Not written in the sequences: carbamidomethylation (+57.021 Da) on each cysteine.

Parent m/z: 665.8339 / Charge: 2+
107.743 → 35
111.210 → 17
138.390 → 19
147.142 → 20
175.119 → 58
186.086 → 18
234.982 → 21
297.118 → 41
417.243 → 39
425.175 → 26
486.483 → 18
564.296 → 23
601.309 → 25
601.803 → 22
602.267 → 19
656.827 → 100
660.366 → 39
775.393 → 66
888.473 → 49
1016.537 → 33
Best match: EGQQLDKDIER
Confidence: near certain, 99%
Alternative assignments: none close
Modified residues: none | Chemical formula: C54H91N17O22 | Monoisotopic mass: 1329.6525 Da | Explained intensity: 75% | Bond coverage: 7 of 10 | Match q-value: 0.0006 | Protein match: NIPSNAP domain-containing protein (ASPBRDRAFT_51015, A0A1L9V348) | Organism: Aspergillus brasiliensis | Order taken from the database: G2-Q3, K7-D8, I9-E10
Fragment assignments: y1 +R (175.12) | y3 +IE (417.24) | y5 +KD (660.37) | y6 +D (775.39) | y7 +L (888.47) | y8 +Q (1016.54) | y10 2+ +GQ (601.31) | y9-NH3 2+ (564.30) | b3-H2O (297.12) | b4-H2O (425.18) | prec-H2O 2+ (656.83) | int. GQ (186.09)

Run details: Derived from Aspergillus brasiliensis CBS 101740. Conditions of this sample: strain: CBS 101740; material: conidia; treatment: untreated control; dose: 0 J/cm2. Digestion of the proteins employed trypsin. MS/MS acquired on Q Exactive HF.